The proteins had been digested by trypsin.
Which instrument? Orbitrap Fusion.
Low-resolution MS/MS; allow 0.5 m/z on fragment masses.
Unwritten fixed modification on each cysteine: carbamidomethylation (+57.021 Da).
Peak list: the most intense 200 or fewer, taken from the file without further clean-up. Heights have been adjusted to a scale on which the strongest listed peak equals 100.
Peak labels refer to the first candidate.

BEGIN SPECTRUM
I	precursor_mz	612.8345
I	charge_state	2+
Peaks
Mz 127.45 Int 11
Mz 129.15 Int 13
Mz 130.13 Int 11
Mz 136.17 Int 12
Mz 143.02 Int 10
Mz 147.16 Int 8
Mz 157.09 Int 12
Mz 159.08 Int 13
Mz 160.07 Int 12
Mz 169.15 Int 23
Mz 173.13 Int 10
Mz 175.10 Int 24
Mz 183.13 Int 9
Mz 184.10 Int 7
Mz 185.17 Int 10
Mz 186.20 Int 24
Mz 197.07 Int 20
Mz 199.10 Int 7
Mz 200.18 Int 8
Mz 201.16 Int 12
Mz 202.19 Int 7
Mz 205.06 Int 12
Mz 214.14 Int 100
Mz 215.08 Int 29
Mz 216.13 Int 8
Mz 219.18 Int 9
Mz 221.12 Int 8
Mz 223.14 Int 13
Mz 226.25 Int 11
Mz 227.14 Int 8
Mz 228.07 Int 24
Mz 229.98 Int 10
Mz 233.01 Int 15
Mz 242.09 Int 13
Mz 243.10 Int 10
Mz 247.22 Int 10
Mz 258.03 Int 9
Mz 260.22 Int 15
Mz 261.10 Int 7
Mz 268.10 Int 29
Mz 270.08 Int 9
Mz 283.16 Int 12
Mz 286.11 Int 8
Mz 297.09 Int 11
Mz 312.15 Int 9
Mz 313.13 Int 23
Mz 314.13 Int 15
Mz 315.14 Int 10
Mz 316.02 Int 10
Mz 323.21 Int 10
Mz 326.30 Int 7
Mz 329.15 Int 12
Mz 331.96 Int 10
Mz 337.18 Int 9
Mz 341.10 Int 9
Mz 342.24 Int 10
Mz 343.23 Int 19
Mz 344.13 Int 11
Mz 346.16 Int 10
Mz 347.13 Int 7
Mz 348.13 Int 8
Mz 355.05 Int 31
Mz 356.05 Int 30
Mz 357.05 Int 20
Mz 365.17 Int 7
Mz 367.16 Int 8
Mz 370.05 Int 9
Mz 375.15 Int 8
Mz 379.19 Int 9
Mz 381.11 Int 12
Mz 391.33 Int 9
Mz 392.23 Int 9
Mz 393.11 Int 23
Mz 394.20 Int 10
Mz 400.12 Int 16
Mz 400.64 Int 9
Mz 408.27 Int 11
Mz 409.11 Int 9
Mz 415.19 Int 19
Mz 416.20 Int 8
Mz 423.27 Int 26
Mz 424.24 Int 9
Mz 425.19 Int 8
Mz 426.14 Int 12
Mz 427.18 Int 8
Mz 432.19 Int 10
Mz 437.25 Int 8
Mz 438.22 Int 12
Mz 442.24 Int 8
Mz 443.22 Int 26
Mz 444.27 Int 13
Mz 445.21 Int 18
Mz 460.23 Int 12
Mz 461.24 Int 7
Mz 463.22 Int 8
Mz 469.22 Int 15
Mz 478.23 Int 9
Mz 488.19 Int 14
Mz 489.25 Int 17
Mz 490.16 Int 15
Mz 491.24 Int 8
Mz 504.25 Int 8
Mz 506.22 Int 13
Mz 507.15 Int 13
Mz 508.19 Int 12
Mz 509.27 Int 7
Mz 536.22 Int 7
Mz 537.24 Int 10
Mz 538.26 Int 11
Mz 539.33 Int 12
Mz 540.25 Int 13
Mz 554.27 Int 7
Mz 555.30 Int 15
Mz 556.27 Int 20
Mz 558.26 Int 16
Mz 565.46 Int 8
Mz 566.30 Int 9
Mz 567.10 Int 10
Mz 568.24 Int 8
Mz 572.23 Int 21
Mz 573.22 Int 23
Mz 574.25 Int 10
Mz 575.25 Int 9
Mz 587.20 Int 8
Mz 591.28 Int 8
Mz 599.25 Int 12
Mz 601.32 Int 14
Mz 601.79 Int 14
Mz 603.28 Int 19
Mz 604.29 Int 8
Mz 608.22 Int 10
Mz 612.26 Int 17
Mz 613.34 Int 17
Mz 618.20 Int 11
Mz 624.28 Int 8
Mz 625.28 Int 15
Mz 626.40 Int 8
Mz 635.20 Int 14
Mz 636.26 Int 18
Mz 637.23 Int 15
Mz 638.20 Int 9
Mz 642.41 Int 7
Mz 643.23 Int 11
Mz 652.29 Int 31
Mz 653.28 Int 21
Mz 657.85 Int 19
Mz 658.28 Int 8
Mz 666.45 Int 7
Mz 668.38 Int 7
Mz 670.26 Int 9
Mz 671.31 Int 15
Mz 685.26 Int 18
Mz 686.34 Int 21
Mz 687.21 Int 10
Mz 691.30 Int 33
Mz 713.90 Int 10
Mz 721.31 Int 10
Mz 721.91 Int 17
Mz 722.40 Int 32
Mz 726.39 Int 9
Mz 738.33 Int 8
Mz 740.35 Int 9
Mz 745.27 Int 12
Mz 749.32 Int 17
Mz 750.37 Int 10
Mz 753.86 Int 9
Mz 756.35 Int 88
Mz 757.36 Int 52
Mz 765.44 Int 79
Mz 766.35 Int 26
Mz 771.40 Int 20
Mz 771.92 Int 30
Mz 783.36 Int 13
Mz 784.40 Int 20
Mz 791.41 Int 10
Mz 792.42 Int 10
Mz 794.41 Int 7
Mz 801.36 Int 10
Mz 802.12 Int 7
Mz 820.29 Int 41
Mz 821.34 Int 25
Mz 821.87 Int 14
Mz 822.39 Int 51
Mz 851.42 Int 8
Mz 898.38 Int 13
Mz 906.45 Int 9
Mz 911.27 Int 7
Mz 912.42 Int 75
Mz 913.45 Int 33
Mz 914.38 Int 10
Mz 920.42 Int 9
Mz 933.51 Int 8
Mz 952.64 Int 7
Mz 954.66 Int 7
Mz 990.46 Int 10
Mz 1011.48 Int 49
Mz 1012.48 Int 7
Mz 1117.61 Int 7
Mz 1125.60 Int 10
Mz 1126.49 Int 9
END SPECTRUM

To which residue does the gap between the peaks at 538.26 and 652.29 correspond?
gap=114.03; residue=asparagine (N); residue mass=114.04

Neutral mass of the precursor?
1223.654 Da; that is (m/z − 1.00728) times 2.

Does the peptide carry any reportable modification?
Nope.

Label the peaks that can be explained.
147.16  y1+
186.20  a2+
197.07  b2-NH3+
214.14  b2+
260.22  y2+
313.13  b3+
423.27  y3+
424.24  y3+ iso1
442.24  b4-H2O+
443.22  b4-NH3+
460.23  b4+
538.26  y4+
554.27  y9-H2O++
555.30  b5-H2O+
556.27  b5-NH3+
652.29  y5+
765.44  y6+
766.35  y6+ iso1
784.40  b7-H2O+
912.42  y7+
913.45  y7+ iso1
1011.48  y8+
1012.48  y8+ iso1
1125.60  y9+

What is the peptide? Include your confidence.
1. VNVFLNDYLK, almost certain, 99%

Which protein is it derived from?
GmrSD restriction endonucleases N-terminal domain-containing protein (Tery_4676, Q10VT2), residues 251 to 260.

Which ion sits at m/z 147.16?
The signal at m/z 147.16 is annotated y1+: the last residue (K), charge 1+.

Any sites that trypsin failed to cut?
Zero missed sites.

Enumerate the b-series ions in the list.
b2, b3 and b4.